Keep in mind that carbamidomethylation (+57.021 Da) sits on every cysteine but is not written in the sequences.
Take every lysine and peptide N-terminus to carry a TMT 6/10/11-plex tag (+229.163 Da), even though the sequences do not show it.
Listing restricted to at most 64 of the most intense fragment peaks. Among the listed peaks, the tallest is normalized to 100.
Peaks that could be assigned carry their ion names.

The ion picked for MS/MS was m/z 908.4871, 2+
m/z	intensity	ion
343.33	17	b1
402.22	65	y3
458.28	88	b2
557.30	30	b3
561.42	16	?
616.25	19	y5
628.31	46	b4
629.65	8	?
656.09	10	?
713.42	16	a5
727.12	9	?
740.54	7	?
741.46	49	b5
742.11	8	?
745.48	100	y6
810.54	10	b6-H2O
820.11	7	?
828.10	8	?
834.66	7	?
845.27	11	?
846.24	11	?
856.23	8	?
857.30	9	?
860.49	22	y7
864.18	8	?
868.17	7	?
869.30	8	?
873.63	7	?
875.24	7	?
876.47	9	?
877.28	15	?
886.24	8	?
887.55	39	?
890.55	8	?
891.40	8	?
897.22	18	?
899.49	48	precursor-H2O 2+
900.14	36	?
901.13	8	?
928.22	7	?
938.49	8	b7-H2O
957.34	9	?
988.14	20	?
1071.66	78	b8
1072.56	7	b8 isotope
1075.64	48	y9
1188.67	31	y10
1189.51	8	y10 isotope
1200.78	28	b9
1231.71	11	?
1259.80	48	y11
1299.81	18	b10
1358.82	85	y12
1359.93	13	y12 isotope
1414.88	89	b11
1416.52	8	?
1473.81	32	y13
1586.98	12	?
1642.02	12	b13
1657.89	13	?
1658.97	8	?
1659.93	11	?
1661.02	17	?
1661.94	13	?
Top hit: IDVALSQDEVDLNR
How sure: 0.99
Other possibilities: none
Mods: only the fixed ones; Elemental formula: C74[13C]4H131N20[15N]O28; Mass error: +1.1 ppm; Cleavages seen: 11 of 13; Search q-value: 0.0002; Order taken from the database: S6-Q7, L12-N13

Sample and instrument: Sample: Paratrimastix pyriformis. Recorded for this sample: material: cells; tmt channels: differential centrifugation subcellular fractions (LOPIT). Protease for the digest: trypsin. Acquired on Orbitrap Fusion with CID. The fragment scans are low resolution (about ±0.5 m/z).